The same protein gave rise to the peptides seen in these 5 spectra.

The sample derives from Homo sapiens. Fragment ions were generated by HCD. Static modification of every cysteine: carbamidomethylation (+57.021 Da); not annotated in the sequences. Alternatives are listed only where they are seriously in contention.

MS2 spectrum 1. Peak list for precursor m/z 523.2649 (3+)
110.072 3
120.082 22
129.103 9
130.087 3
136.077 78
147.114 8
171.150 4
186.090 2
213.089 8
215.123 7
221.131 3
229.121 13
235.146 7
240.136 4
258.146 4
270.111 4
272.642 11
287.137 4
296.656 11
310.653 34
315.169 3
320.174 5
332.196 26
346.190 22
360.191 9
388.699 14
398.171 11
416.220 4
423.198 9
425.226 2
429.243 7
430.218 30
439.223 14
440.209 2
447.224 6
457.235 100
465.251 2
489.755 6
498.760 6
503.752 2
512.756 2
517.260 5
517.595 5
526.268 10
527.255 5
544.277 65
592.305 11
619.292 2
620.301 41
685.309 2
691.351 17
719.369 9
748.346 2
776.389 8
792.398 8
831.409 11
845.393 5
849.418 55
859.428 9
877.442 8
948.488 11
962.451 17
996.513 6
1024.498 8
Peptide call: RYHYVGTFPDGQK (confidence 99%)
Fragment ions: 147.114 (y1), 332.196 (y3), 447.224 (y4), 544.277 (y5), 272.642 (y5^2+), 691.351 (y6), 792.398 (y7), 849.418 (y8), 948.488 (y9), 320.174 (b2), 457.235 (b3), 229.121 (b3^2+), 620.301 (b4), 310.653 (b4^2+), 719.369 (b5), 360.191 (b5^2+), 776.389 (b6), 388.699 (b6^2+), 877.442 (b7), 439.223 (b7^2+), 512.756 (b8^2+), 129.103 (y1-H2O), 130.087 (y1-NH3), 258.146 (y2-NH3), 315.169 (y3-NH3), 526.268 (y5-H2O), 527.255 (y5-NH3), 831.409 (y8-H2O), 440.209 (b3-NH3), 859.428 (b7-H2O), 430.218 (b7-H2O^2+), 503.752 (b8-H2O^2+), 429.243 (a3), 592.305 (a4), 517.260 (precursor-H2O^3+), 186.090 (int(GQ)), 213.089 (int(PD)), 270.111 (int(PDG)), 398.171 (int(PDGQ)), 110.072 (H immonium), 120.082 (F immonium), 136.077 (Y immonium), 517.595 (precursor-H2O^3+ isotope)

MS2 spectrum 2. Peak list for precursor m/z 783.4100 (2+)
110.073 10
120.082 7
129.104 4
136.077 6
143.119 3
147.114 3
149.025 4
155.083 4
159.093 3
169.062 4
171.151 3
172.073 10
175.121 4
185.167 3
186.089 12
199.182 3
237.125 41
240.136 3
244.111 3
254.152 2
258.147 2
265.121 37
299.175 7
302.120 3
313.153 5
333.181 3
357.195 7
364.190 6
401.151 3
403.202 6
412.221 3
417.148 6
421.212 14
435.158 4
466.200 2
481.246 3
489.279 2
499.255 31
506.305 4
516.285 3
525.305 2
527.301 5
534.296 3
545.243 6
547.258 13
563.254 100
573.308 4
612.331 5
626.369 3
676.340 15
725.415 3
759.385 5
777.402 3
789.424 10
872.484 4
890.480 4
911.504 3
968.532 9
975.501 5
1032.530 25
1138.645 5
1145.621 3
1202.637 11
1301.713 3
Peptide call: TYVGIGWLIPGM[Oxidation]DK (confidence 99%)
Fragment ions: 147.114 (y1), 466.200 (y4), 563.254 (y5), 676.340 (y6), 789.424 (y7), 975.501 (y8), 1032.530 (y9), 1145.621 (y10), 573.308 (y10^2+), 1202.637 (y11), 1301.713 (y12), 265.121 (b2), 364.190 (b3), 421.212 (b4), 534.296 (b5), 777.402 (b7), 890.480 (b8), 129.104 (y1-H2O), 499.255 (y5-CH4SO), 545.243 (y5-H2O), 911.504 (y8-CH4SO), 968.532 (y9-CH4SO), 403.202 (b4-H2O), 516.285 (b5-H2O), 759.385 (b7-H2O), 237.125 (a2), 506.305 (a5), 155.083 (int(PG)), 244.111 (int(GW)), 302.120 (int(PGM[Oxidation])), 357.195 (int(IGW)), 417.148 (int(PGM[Oxidation]D)), 136.077 (Y immonium), 159.093 (W immonium)

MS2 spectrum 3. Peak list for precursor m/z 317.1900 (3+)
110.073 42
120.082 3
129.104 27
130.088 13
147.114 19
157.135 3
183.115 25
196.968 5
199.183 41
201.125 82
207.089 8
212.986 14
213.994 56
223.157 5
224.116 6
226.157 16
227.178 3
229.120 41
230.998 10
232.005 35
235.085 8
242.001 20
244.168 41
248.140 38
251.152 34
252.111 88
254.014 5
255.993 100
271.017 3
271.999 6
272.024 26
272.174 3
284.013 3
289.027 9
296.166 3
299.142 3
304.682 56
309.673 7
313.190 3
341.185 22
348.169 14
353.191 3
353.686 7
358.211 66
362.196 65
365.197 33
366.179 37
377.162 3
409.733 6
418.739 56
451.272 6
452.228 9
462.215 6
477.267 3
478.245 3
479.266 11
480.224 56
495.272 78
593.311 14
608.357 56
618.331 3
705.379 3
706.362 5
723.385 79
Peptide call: LLDLHNPK (confidence 99%)
Fragment ions: 147.114 (y1), 244.168 (y2), 358.211 (y3), 495.272 (y4), 248.140 (y4^2+), 608.357 (y5), 304.682 (y5^2+), 723.385 (y6), 362.196 (y6^2+), 418.739 (y7^2+), 227.178 (b2), 129.104 (y1-H2O), 130.088 (y1-NH3), 226.157 (y2-H2O), 341.185 (y3-NH3), 478.245 (y4-NH3), 296.166 (y5-NH3^2+), 705.379 (y6-H2O), 706.362 (y6-NH3), 353.191 (y6-H2O^2+), 353.686 (y6-NH3^2+), 409.733 (y7-H2O^2+), 199.183 (a2), 201.125 (int(LD-CO)), 223.157 (int(LH-CO)), 224.116 (int(HN-CO)), 229.120 (int(LD)), 251.152 (int(LH)), 252.111 (int(HN)), 365.197 (int(LHN)), 366.179 (int(DLH)), 479.266 (int(LDLH)), 480.224 (int(DLHN)), 110.073 (H immonium)

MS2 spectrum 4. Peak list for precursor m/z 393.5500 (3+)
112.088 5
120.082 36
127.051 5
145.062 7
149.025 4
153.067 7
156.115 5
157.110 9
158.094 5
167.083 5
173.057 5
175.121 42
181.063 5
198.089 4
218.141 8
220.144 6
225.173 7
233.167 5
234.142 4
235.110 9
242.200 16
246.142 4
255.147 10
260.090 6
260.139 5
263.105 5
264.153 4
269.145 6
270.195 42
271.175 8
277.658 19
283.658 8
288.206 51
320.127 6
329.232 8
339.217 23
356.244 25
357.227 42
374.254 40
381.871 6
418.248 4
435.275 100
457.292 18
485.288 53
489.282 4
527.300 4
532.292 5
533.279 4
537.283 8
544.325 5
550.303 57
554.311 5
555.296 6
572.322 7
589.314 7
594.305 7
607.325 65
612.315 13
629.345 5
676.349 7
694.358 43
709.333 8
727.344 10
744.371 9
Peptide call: RISQSGDFLR (confidence 99%)
Fragment ions: 175.121 (y1), 288.206 (y2), 435.275 (y3), 218.141 (y3^2+), 550.303 (y4), 607.325 (y5), 694.358 (y6), 270.195 (b2), 357.227 (b3), 485.288 (b4), 572.322 (b5), 629.345 (b6), 744.371 (b7), 157.110 (y1-H2O), 158.094 (y1-NH3), 418.248 (y3-NH3), 532.292 (y4-H2O), 533.279 (y4-NH3), 589.314 (y5-H2O), 676.349 (y6-H2O), 339.217 (b3-H2O), 234.142 (b4-H2O^2+), 554.311 (b5-H2O), 555.296 (b5-NH3), 277.658 (b5-H2O^2+), 612.315 (b6-NH3), 727.344 (b7-NH3), 242.200 (a2), 329.232 (a3), 457.292 (a4), 544.325 (a5), 127.051 (int(SG-H2O)), 145.062 (int(SG)), 173.057 (int(GD)), 235.110 (int(DF-CO)), 260.090 (int(SGD)), 263.105 (int(DF)), 320.127 (int(GDF)), 112.088 (R-NH3 immonium), 120.082 (F immonium)

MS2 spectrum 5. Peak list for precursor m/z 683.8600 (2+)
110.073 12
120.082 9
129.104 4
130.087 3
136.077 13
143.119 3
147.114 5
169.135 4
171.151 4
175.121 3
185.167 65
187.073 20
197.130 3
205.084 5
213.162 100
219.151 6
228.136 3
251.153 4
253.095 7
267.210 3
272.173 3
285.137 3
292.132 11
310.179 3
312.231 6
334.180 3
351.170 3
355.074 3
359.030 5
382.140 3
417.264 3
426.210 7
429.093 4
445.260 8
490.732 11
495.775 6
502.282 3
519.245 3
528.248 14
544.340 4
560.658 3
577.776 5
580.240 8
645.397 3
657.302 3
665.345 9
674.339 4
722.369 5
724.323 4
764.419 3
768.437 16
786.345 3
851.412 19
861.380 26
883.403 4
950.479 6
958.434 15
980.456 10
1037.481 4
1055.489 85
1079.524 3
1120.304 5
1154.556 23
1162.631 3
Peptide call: IVVPPHLGYGEEG (confidence 99%)
Fragment ions: 205.084 (y2), 724.323 (y7), 861.380 (y8), 958.434 (y9), 1055.489 (y10), 528.248 (y10^2+), 1154.556 (y11), 213.162 (b2), 312.231 (b3), 1162.631 (b11), 187.073 (y2-H2O), 1037.481 (y10-H2O), 519.245 (y10-H2O^2+), 185.167 (a2), 169.135 (int(VP-CO)), 197.130 (int(VP)), 251.153 (int(HL)), 334.180 (int(LGY)), 445.260 (int(PPHL)), 502.282 (int(PPHLG)), 665.345 (int(PPHLGY)), 110.073 (H immonium), 136.077 (Y immonium)

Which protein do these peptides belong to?
Peptidyl-prolyl cis-trans isomerase FKBP9 (FKBP9, O95302).

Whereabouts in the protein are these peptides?
RYHYVGTFPDGQK (58-70), TYVGIGWLIPGMDK (195-208), LLDLHNPK (250-257), RISQSGDFLR (273-282), IVVPPHLGYGEEG (333-345).

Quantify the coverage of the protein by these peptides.
Of 570 residues, they cover 58 (10%).